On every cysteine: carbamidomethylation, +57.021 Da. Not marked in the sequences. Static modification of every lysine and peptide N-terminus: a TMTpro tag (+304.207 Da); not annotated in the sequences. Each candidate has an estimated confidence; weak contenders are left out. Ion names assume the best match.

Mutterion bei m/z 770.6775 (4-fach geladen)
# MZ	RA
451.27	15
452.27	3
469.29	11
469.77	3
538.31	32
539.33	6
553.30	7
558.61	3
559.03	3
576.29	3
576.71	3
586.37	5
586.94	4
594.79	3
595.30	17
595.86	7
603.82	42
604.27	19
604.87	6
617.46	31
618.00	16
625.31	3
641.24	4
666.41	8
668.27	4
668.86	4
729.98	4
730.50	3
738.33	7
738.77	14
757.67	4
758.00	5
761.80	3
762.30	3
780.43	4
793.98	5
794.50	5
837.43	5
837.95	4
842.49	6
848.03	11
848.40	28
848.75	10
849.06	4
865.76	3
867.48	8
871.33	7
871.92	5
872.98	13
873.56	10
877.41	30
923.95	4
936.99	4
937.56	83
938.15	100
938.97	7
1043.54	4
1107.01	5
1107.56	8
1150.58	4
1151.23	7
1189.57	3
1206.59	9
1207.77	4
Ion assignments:
451.27 → y1
452.27 → y1 iso1
469.29 → b3++
538.31 → y2
539.33 → y2 iso1
603.82 → y8++
617.46 → b6++
666.41 → y3
780.43 → y4
793.98 → b9++
837.43 → b10++
867.48 → y5
872.98 → b11++
923.95 → y14++
937.56 → b3 or b12++
1107.56 → b15++
1150.58 → b16++
1189.57 → y8-NH3
1206.59 → y8
Putative peptide: SKLPAQPQQSAEPNQSNQSK, probability 99%
Precursor error: -2.3 ppm
Share of listed intensity explained: 42%
Protein: NADH-quinone oxidoreductase subunit I (nuoI, A0A291QE48)
Taxon: Streptomyces formicae

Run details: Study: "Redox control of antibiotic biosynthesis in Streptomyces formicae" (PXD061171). The sample is from Streptomyces formicae. The sample: material: whole-cell biomass; medium: SFM agar; time: 5 days growth. For digestion, trypsin was used. Precursors were fragmented using CID; instrument: Orbitrap Eclipse. Fragments were measured at unit resolution, so match them within 0.5 m/z.